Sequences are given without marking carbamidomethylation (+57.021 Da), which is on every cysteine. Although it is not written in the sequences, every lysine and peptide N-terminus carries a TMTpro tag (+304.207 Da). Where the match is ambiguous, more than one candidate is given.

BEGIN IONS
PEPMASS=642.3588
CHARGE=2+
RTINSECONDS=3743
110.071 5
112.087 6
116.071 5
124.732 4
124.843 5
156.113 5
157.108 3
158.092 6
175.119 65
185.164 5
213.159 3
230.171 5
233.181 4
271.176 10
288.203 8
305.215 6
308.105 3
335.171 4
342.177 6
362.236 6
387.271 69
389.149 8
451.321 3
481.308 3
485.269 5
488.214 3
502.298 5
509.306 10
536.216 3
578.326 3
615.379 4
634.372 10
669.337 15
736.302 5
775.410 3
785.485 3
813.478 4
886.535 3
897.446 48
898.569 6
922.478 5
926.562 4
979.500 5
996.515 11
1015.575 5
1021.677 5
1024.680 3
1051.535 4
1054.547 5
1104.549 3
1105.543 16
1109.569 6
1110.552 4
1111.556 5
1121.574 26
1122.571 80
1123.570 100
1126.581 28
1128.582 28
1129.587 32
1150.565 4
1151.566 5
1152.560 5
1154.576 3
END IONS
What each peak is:
175.119 → y1 +R
288.203 → y2 +I
387.271 → y3 +V
502.298 → y4 +D
615.379 → y5 +L
775.410 → y6 +C
922.478 → y7 +F
362.236 → b1 +G
509.306 → b2 +F
669.337 → b3 +C
897.446 → b5 +LD
996.515 → b6 +V
157.108 → y1-H2O
158.092 → y1-NH3
271.176 → y2-NH3
485.269 → y4-NH3
481.308 → a2
389.149 → CLD internal
488.214 → CLDV internal
536.216 → FCLD internal
112.087 → imm. R-NH3
305.215 → cleaved tag
Candidates, best first:
  GFCLDVIR - high, 99%
Modified residues: only the fixed ones | Elemental formula: C51[13C]7H95N13[15N]2O15S | Precursor error: +0.2 ppm | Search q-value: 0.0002 | Protein's organism: Homo sapiens | Observed mass: 1282.703 Da

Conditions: Sample species: Homo sapiens. The sample: material: cells. Protein cleavage by trypsin. Fragmentation by HCD.